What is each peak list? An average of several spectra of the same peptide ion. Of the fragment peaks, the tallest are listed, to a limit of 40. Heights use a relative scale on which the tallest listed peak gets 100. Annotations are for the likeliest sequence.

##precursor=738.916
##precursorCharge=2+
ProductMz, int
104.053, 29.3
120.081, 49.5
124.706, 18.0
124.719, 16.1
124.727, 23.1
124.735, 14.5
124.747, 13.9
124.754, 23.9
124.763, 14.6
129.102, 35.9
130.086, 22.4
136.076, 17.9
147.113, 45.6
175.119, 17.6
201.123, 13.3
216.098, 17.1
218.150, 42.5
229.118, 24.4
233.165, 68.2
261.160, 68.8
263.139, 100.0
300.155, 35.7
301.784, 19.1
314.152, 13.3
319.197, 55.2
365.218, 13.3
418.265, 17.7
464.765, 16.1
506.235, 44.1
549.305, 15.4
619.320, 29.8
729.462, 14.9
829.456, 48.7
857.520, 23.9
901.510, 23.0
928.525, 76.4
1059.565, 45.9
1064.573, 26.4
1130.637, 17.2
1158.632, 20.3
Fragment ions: y1 = 147.113 | y2 = 218.150 | y3 = 319.197 | y4 = 418.265 | y5 = 549.305 | b4 = 506.235 | b5 = 619.320 | b7 = 829.456 | b8 = 928.525 | b8++ = 464.765 | b9 = 1059.565 | b10 = 1158.632 | y1-H2O = 129.102 | y1-NH3 = 130.086 | y2-NH3 = 201.123 | a10 = 1130.637 | internal DI = 229.118 | imm(M) = 104.053 | imm(F) = 120.081
Putative peptide: RFSDIPIVMVTAK - 99%
Modified residues: none
Share of listed intensity explained: 53%
Bonds covered: 8 of 12
Protein's organism: Escherichia coli
Order not fixed by the main ion series: R1-D4, P6-I7

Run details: Sample origin: Escherichia coli. Ion dissociation was performed by HCD.